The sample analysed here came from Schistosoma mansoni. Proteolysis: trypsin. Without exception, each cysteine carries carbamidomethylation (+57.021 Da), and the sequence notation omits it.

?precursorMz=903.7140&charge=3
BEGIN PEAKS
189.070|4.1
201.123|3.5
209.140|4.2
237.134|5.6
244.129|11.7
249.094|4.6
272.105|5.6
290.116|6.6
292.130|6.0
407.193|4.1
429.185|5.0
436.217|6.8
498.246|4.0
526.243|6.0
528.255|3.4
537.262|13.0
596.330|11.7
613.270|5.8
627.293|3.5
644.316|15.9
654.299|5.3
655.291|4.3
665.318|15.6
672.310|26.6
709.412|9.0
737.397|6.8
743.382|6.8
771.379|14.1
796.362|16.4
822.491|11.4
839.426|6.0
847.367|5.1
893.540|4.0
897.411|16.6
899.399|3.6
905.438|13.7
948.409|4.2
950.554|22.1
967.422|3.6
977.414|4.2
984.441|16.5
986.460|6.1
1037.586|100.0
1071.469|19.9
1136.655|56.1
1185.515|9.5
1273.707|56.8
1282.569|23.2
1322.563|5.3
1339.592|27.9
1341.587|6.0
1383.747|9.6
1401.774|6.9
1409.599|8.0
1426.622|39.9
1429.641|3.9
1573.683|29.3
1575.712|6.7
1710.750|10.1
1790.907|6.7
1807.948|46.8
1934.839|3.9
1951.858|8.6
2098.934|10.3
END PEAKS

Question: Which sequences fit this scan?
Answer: MGTM[Oxidation]SSFGPSHFSGPNSSTMQTSSSR
Posterior probability: 99%

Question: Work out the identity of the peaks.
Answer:
1426.62,y14
1573.68,y15
1339.59,y13
1282.57,y12
1071.47,y10
897.41,y8
984.44,y9
796.36,y7
665.32,y6
537.26,y5
2098.93,y20
1710.75,y16
1185.52,y11
1951.86,y19
1409.60,y14-NH3
436.22,y4
290.12,b3
292.13,int(SFG)
613.27,int(PSHFSG)
272.11,b3-H2O
1322.56,y13-NH3
847.37,y16-NH3^2
429.19,int(HFSG)
189.07,b2
1934.84,y19-NH3
967.42,y9-NH3
899.40,y17^2

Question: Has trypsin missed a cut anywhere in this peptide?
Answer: No missed cleavages.

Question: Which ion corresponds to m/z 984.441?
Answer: Assignment for m/z 984.441: y9, i.e. the last 9 residues (STMQTSSSR), charge 1+.

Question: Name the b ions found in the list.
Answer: b2 and b3.

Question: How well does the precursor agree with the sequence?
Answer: Theoretical m/z 903.7161; mass error -2.3 ppm.